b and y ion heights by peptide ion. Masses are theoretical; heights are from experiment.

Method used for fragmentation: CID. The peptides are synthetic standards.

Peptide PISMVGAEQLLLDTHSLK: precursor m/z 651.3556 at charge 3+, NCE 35
211.144:2 (b2);
260.197:1 (y2);
293.171:1 (y5++);
298.176:2 (b3);
347.229:1 (y3);
350.685:1 (y6++);
407.227:1 (y7++);
429.217:2 (b4);
463.769:2 (y8++);
484.288:2 (y4);
520.311:2 (y9++);
528.285:4 (b5);
584.340:2 (y10++);
585.307:5 (b6);
585.336:5 (y5);
656.344:1 (b7);
684.380:2 (y12++);
700.362:6 (y6);
712.891:13 (y13++);
762.425:12 (y14++);
785.386:1 (b8);
803.419:1 (b15++);
813.446:9 (y7);
827.945:6 (y15++);
846.935:2 (b16++);
871.461:100 (y16++);
903.477:1 (b17++);
913.445:4 (b9);
926.531:5 (y8);
928.003:8 (y17++);
1026.529:3 (b10);
1039.615:2 (y9);
1139.613:1 (b11);
1167.673:1 (y10);
1252.697:1 (b12);
1296.716:1 (y11);
1367.724:1 (b13);
1367.753:1 (y12);
1424.774:1 (y13);
1468.772:1 (b14)

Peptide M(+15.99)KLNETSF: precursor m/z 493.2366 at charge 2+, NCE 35
166.086:50 (y1);
253.118:59 (y2);
276.138:11 (b2);
354.166:19 (y3);
367.181:6 (b6++);
389.222:14 (b3);
410.697:23 (b7++);
419.719:1 (y7++);
483.209:11 (y4);
503.265:10 (b4);
597.251:10 (y5);
632.307:35 (b5);
710.336:13 (y6);
733.355:80 (b6);
820.387:100 (b7);
838.430:3 (y7)

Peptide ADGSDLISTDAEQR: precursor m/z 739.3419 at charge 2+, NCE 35
244.093:1 (b3);
303.178:5 (y2);
331.125:3 (b4);
432.220:3 (y3);
446.152:5 (b5);
460.228:5 (y8++);
503.257:10 (y4);
516.770:2 (y9++);
559.236:21 (b6);
574.283:1 (y10++);
617.799:4 (y11++);
618.284:13 (y5);
646.310:64 (y12++);
672.320:37 (b7);
719.332:22 (y6);
759.352:5 (b8);
806.364:100 (y7);
860.400:5 (b9);
919.448:53 (y8);
975.427:5 (b10);
1032.532:9 (y9);
1046.464:3 (b11);
1147.559:3 (y10);
1175.506:4 (b12);
1234.591:6 (y11);
1291.612:1 (y12);
1303.565:4 (b13)

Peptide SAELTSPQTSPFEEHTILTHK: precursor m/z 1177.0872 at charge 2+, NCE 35
385.219:3 (y3);
401.203:1 (b4);
498.303:15 (y4);
502.251:5 (b5);
589.283:3 (b6);
611.388:10 (y5);
627.828:1 (y10++);
676.354:2 (y11++);
712.435:12 (y6);
770.394:1 (y13++);
814.394:6 (b8);
821.373:1 (b15++);
834.423:3 (y14++);
849.494:17 (y7);
882.949:91 (y15++);
915.442:6 (b9);
926.465:22 (y16++);
976.989:31 (y17++);
978.537:21 (y8);
1002.474:11 (b10);
1035.505:1 (b19++);
1098.053:15 (y19++);
1099.527:2 (b11);
1107.579:10 (y9);
1133.571:4 (y20++);
1246.595:3 (b12);
1254.648:3 (y10);
1351.700:97 (y11);
1375.638:5 (b13);
1438.733:37 (y12);
1504.680:4 (b14);
1539.780:29 (y13);
1641.739:13 (b15);
1667.839:4 (y14);
1742.787:6 (b16);
1764.891:100 (y15);
1851.924:22 (y16);
1855.871:22 (b17);
1952.971:6 (y17);
1968.955:13 (b18)

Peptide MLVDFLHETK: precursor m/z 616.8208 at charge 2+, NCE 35
245.132:31 (b2);
248.160:12 (y2);
314.177:1 (y5++);
344.200:12 (b3);
377.203:9 (y3);
387.711:3 (y6++);
445.224:2 (y7++);
459.227:11 (b4);
493.244:1 (b8++);
494.759:69 (y8++);
514.262:30 (y4);
543.768:1 (b9++);
551.301:23 (y9++);
606.296:6 (b5);
627.346:16 (y5);
719.380:8 (b6);
774.414:33 (y6);
856.439:18 (b7);
889.441:77 (y7);
985.481:34 (b8);
988.510:100 (y8);
1086.529:10 (b9);
1101.594:12 (y9)

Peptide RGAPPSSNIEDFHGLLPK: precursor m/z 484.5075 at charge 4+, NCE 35
147.113:1 (y1);
179.128:1 (y3++);
191.614:2 (b4++);
214.130:1 (b2);
222.143:1 (y6+++);
240.140:6 (b5++);
244.166:4 (y2);
264.181:1 (y5++);
271.166:1 (y7+++);
283.656:5 (b6++);
285.167:33 (b3);
309.508:5 (y8+++);
327.172:1 (b7++);
332.711:5 (y6++);
352.522:2 (y9+++);
357.250:3 (y3);
382.220:9 (b4);
384.193:4 (b8++);
390.217:7 (y10+++);
406.245:100 (y7++);
428.231:6 (y11+++);
440.735:18 (b9++);
457.242:13 (y12+++);
463.758:8 (y8++);
470.225:5 (b13+++);
470.334:5 (y4);
479.272:1 (b5);
518.603:1 (y14+++);
527.355:9 (y5);
528.280:53 (y9++);
550.954:3 (y15+++);
562.770:2 (b11++);
566.305:4 (b6);
574.633:2 (y16+++);
584.822:34 (y10++);
593.641:1 (y17+++);
636.304:1 (b12++);
641.843:39 (y11++);
653.337:3 (b7);
664.414:1 (y6);
704.834:1 (b13++);
728.875:7 (y13++);
733.345:1 (b14++);
767.379:4 (b8);
811.482:1 (y7);
846.429:1 (b16++);
861.446:1 (y16++);
880.464:1 (b9);
926.509:1 (y8);
1009.506:1 (b10);
1055.552:1 (y9);
1168.636:1 (y10)

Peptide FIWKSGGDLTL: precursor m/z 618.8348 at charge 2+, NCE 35
233.150:47 (y2);
261.160:28 (b2);
346.234:2 (y3);
360.197:1 (b6++);
446.222:1 (b8++);
447.239:11 (b3);
461.261:1 (y4);
488.759:18 (y9++);
502.764:7 (b9++);
518.282:3 (y5);
553.287:81 (b10++);
575.304:11 (y6);
575.334:11 (b4);
662.336:16 (y7);
662.366:16 (b5);
719.388:5 (b6);
776.409:2 (b7);
790.430:17 (y8);
891.436:7 (b8);
976.510:100 (y9);
1004.520:34 (b9);
1089.594:1 (y10);
1105.568:8 (b10)

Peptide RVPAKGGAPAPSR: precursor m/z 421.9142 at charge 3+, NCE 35
175.119:2 (y1);
177.118:1 (b3++);
180.106:1 (y3++);
212.637:1 (b4++);
215.624:1 (y4++);
256.177:18 (b2);
262.151:1 (y2);
264.150:38 (y5++);
276.684:2 (b5++);
299.669:2 (y6++);
305.195:5 (b6++);
328.180:1 (y7++);
333.706:3 (b7++);
353.230:2 (b3);
356.690:1 (y8++);
359.204:21 (y3);
369.224:18 (b8++);
417.751:1 (b9++);
424.267:1 (b4);
430.241:6 (y4);
453.269:4 (b10++);
456.257:1 (y10++);
501.796:1 (b11++);
504.783:6 (y11++);
527.294:100 (y5);
545.312:2 (b12++);
552.362:18 (b5);
554.317:4 (y12++);
598.331:3 (y6);
609.383:2 (b6);
655.352:6 (y7);
666.405:1 (b7);
712.374:17 (y8);
737.442:15 (b8);
834.494:1 (b9);
840.469:1 (y9);
905.532:1 (b10);
1008.559:1 (y11)

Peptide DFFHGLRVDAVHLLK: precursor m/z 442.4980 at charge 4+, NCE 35
147.113:5 (y1);
170.785:1 (y4+++);
187.144:1 (y3++);
227.487:8 (y6+++);
255.674:14 (y4++);
260.197:6 (y2);
263.103:21 (b2);
274.119:1 (b4++);
298.852:1 (y8+++);
305.208:1 (y5++);
340.726:16 (y6++);
350.885:1 (y9+++);
359.171:1 (b6++);
363.182:1 (b9+++);
373.281:18 (y3);
386.861:1 (b10+++);
388.580:2 (y10+++);
398.240:1 (y7++);
407.587:53 (y11+++);
410.171:4 (b3);
419.884:1 (b11+++);
447.774:3 (y8++);
453.274:100 (y12+++);
465.570:26 (b12+++);
510.340:10 (y4);
525.825:1 (y9++);
540.960:15 (b14+++);
544.270:18 (b9++);
547.230:30 (b4);
551.319:9 (y14+++);
579.788:27 (b10++);
582.367:1 (y10++);
604.251:1 (b5);
609.408:2 (y5);
610.877:62 (y11++);
629.322:23 (b11++);
680.445:11 (y6);
697.852:16 (b12++);
717.336:1 (b6);
754.394:4 (b13++);
795.472:1 (y7);
894.541:1 (y8);
972.505:1 (b8);
1087.532:1 (b9);
1158.569:1 (b10);
1257.637:1 (b11)

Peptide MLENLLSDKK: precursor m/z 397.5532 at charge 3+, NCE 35
138.108:6 (y2++);
147.113:3 (y1);
195.621:1 (y3++);
239.137:3 (y4++);
245.132:11 (b2);
275.208:14 (y2);
295.679:3 (y5++);
352.221:1 (y6++);
374.174:2 (b3);
390.235:2 (y3);
409.243:4 (y7++);
473.764:69 (y8++);
477.267:36 (y4);
488.217:8 (b4);
522.773:1 (b9++);
530.306:100 (y9++);
590.351:5 (y5);
601.301:20 (b5);
703.435:1 (y6);
714.385:1 (b6);
801.417:1 (b7);
817.478:1 (y7);
916.444:4 (b8);
946.520:1 (y8)

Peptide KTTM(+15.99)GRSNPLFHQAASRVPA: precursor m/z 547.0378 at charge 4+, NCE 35
166.102:1 (b3++);
187.108:21 (y2);
221.642:1 (y4++);
230.150:1 (b2);
231.123:1 (b6+++);
260.134:1 (b7+++);
265.158:1 (y5++);
268.131:1 (b5++);
286.176:2 (y3);
298.148:5 (b8+++);
300.677:2 (y6++);
331.198:1 (b3);
336.195:1 (y7++);
346.181:1 (b6++);
361.861:1 (y10+++);
368.194:1 (b10+++);
399.556:1 (y11+++);
400.225:19 (y8++);
417.217:2 (b11+++);
431.907:4 (y12+++);
442.277:7 (y4);
446.719:3 (b8++);
462.903:28 (b12+++);
468.754:35 (y9++);
478.233:12 (b4);
495.245:7 (b9++);
505.589:95 (b13+++);
529.268:100 (b14+++);
529.309:100 (y5);
535.254:94 (b5);
542.288:1 (y10++);
551.787:1 (b10++);
569.973:7 (y16+++);
581.958:4 (b16+++);
600.346:51 (y6);
625.322:17 (b11++);
633.992:13 (b17+++);
647.357:15 (y12++);
652.667:52 (y18+++);
671.383:95 (y7);
691.356:8 (b6);
693.851:100 (b12++);
699.365:4 (b19+++);
704.378:5 (y13++);
778.388:2 (b7);
793.399:2 (b14++);
799.442:18 (y8);
854.456:1 (y16++);
872.433:1 (b16++);
892.431:1 (b8);
927.973:1 (y17++);
936.501:15 (y9);
1000.018:1 (b18++);
1048.545:1 (b19++);
1083.569:1 (y10);
1102.567:1 (b10);
1196.653:1 (y11);
1249.636:1 (b11)

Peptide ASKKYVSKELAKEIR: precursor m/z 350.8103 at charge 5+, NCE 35
139.094:1 (b4+++);
144.089:1 (b3++);
159.076:8 (b2);
175.119:33 (y1);
182.452:1 (y4+++);
193.448:1 (b5+++);
206.131:1 (y5+++);
208.137:3 (b4++);
209.126:3 (y3++);
226.471:3 (b6+++);
255.482:6 (b7+++);
286.840:4 (y7+++);
287.171:9 (b3);
288.203:73 (y2);
329.538:18 (y8+++);
339.203:14 (b6++);
365.235:2 (y6++);
378.889:14 (b10+++);
391.571:54 (y10+++);
402.568:18 (b11+++);
415.266:58 (b4);
417.246:68 (y3);
429.756:40 (y7++);
445.926:25 (y11+++);
446.766:100 (b8++);
493.803:10 (y8++);
511.287:7 (b9++);
525.975:2 (b14+++);
531.323:5 (y13+++);
545.341:17 (y4);
560.333:3 (y14+++);
567.830:10 (b10++);
578.330:6 (b5);
586.854:13 (y10++);
603.348:14 (b11++);
616.378:9 (y5);
667.396:1 (b12++);
668.385:9 (y11++);
677.398:5 (b6);
729.462:2 (y6);
732.433:1 (y12++);
764.430:3 (b7);
788.459:1 (b14++);
858.504:1 (y7);
892.525:1 (b8)